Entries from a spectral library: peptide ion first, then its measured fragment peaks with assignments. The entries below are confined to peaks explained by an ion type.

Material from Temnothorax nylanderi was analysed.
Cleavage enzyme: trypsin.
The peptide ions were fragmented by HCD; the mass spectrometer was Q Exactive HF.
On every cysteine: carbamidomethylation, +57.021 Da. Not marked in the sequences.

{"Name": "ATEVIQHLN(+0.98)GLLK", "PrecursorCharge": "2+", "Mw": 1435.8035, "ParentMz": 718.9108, "x": [155.0816,173.0931,199.1808,201.1246,227.1763,229.1175,231.0983,242.1506,251.1511,260.1981,284.1240,286.1400,302.1353,373.2076,379.2120,383.1971,401.2047,430.3049,518.8074,545.3313,658.4146,710.4073,779.4143,795.4708,892.4775,906.5126,923.5345,1036.6223,1064.5336,1135.6956,1177.6212], "RelativeIntensity": [0.53,0.42,0.99,0.26,0.36,0.21,0.15,0.20,0.13,0.51,1.00,0.27,0.89,0.24,0.15,0.15,0.64,0.31,0.19,0.79,0.40,0.12,0.20,0.69,0.24,0.48,0.31,0.63,0.16,0.15,0.31], "ann": ["b2-H2O","b2","internal-LL-CO","internal-EV-CO","internal-LL","internal-EV","internal-TE","internal-IQ","internal-HL","y2","b3-H2O","internal-LN(+0.98)G","b3","a4","internal-IQH","b4-H2O","b4","y4","y9²⁺","y5","y6","precursor-NH3²⁺","b7","y7","b8","y8-NH3","y8","y9","b10","y10","b11"]}
Certainty: 0.99

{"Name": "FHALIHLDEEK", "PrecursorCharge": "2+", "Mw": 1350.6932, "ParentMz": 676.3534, "x": [147.1127,181.1085,201.1249,209.1038,229.1180,251.1515,257.1403,276.1567,285.1349,356.1721,364.2341,366.1762,387.1873,405.1982,435.2720,469.2592,474.2592,495.2191,520.2269,529.7709,582.3414,602.8203,633.3109,770.3679,883.4502,996.5384,1049.5706,1067.5737,1205.5890], "RelativeIntensity": [0.15,0.03,0.05,0.10,0.03,0.09,0.35,0.08,1.00,0.40,0.09,0.10,0.06,0.05,0.13,0.15,0.04,0.05,0.15,0.04,0.05,0.18,0.17,0.29,0.13,0.21,0.04,0.46,0.04], "ann": ["y1","internal-HA-CO","internal-LD-CO","internal-HA","internal-LD","internal-IH","a2","y2","b2","b3","internal-LIH","internal-HLD","y3-H2O","y3","internal-HALI","b4","b8²⁺","internal-HLDE","y4","b9-H2O²⁺","b5","y10²⁺","y5","y6","y7","y8","y9-H2O","y9","b10"]}
Certainty: 0.99